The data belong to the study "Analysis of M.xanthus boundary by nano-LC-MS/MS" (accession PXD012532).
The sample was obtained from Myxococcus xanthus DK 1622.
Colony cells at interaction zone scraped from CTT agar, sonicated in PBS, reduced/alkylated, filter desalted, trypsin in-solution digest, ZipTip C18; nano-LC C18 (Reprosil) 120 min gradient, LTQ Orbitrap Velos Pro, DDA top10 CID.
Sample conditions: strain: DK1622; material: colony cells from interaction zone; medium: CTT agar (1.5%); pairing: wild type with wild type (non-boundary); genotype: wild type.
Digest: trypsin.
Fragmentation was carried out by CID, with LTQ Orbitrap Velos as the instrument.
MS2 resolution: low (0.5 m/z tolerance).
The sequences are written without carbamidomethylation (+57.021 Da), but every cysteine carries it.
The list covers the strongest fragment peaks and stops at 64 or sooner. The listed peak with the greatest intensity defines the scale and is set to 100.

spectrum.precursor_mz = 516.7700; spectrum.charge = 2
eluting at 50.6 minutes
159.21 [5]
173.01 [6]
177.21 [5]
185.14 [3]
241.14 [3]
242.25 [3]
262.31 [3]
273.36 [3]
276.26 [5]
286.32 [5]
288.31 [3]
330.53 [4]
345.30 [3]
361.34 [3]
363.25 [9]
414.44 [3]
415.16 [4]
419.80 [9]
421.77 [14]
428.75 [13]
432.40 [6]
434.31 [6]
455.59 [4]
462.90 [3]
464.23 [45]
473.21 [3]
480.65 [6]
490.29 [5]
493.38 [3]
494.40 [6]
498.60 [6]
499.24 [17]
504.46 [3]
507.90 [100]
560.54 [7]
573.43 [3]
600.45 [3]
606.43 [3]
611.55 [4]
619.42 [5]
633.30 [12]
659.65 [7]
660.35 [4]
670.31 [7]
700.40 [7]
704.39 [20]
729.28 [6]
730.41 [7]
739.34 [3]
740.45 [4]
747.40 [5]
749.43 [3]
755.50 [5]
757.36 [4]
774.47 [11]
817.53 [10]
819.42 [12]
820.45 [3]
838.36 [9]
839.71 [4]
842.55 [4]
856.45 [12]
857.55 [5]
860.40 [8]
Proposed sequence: TALQNAASVAS
Assignment confidence: almost certain, 99%
Formula: C42H73N13O17
Error: +0.7 ppm
Matched intensity: 37%
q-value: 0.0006
Protein: Chaperonin GroEL 1 (groEL1, Q1D3Y5)
Residues: 501-511
Protein's organism: Myxococcus xanthus
Observed mass: 1031.525 Da
Specificity: one end was not made by the enzyme
Order not shown by the fragments: T1-A2, Q4-A6, A10-S11
Identified fragments:
b2 173.01
y2 177.21
y3 276.26
b3 286.32
y4 363.25
y5 434.31
parent-H2O++ 507.90
b7 670.31
b8-H2O 739.34
b8-NH3 740.45
y8 747.40
b8 757.36
b9-H2O 838.36
b9 856.45
b9 M+1 857.55
y9 860.40